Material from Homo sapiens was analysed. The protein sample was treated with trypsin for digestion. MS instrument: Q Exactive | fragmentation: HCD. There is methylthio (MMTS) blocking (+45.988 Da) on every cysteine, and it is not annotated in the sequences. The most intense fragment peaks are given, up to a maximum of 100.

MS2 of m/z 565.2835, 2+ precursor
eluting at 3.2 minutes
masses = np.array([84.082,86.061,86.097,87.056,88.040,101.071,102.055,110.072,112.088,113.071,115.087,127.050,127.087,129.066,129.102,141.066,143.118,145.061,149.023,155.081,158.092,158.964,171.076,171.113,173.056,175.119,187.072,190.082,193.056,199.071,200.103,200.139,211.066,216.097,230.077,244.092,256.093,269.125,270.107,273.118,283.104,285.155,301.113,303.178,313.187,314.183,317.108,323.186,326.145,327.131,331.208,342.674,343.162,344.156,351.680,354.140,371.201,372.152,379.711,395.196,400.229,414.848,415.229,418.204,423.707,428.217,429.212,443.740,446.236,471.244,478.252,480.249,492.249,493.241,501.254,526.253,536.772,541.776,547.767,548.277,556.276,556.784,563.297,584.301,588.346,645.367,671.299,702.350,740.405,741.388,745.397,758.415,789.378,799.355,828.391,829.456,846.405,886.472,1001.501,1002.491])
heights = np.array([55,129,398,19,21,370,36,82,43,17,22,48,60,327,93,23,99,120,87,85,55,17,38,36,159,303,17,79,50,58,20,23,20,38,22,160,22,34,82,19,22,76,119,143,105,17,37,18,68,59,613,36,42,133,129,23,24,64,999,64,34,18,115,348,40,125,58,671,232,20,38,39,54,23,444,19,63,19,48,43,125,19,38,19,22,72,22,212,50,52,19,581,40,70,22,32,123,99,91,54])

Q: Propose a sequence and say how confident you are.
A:
1. GADGSPGK[Methyl]DGVR (prob. 90%)

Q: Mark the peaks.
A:
- 88.040: D immonium
- 101.071: a2
- 112.088: R-NH3 immonium
- 127.050: internal GS-H2O
- 127.087: internal PG-CO
- 129.066: b2
- 145.061: internal GS
- 155.081: internal PG
- 158.092: y1-NH3
- 173.056: internal DG
- 175.119: y1
- 187.072: internal AD
- 200.139: internal GK[Methyl]
- 216.097: a3
- 244.092: b3
- 273.118: a4
- 283.104: b4-H2O
- 301.113: b4
- 314.183: y3-NH3
- 323.186: y6^2
- 331.208: y3
- 415.229: y8^2
- 429.212: y4-NH3
- 443.740: y9^2
- 446.236: y4
- 492.249: y10-H2O^2
- 501.254: y10^2
- 536.772: y11^2
- 556.276: precursor-H2O^2
- 588.346: y5
- 645.367: y6
- 799.355: b9
- 829.456: y8
- 886.472: y9
- 1001.501: y10

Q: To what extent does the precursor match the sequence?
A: Theory gives m/z 565.2835; the error is then +0.1 ppm.

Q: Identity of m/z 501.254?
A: Assignment for m/z 501.254: y10^2, i.e. the last 10 residues (DGSPGKDGVR), charge 2+.

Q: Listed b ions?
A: b2, b3, b4 and b9.

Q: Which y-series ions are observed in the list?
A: y1, y3, y4, y5, y6, y8, y9, y10 and y11.